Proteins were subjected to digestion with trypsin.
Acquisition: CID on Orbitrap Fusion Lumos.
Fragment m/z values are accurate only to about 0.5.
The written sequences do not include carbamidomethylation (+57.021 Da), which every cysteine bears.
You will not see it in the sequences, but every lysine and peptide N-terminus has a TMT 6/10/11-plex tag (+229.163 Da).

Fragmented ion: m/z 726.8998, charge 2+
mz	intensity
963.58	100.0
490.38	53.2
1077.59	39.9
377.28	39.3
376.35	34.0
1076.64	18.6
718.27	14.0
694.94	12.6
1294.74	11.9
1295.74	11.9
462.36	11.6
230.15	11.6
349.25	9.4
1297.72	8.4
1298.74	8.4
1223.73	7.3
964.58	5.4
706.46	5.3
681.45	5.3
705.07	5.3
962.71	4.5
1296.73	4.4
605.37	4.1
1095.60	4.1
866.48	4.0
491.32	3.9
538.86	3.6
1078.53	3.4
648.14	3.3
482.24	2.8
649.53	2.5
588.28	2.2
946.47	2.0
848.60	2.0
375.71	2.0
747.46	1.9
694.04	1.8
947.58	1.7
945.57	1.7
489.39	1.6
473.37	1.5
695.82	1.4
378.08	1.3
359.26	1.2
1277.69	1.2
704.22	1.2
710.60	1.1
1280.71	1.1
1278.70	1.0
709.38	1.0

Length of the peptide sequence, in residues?
Length: 8 residues.

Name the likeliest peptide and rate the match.
FLPCTNDK - 99%

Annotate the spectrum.
963.58	y6
490.38	b2
1077.59	b7
377.28	b1
376.35	y1
1076.64	y7
718.27	p-H2O^2
462.36	a2
349.25	a1
964.58	y6 iso1
706.46	y4
962.71	b6
605.37	y3
866.48	y5
491.32	y2
538.86	y7^2
1078.53	b7 iso1
482.24	y6^2
588.28	y3-NH3
946.47	y6-NH3
747.46	b4
378.08	b1 iso1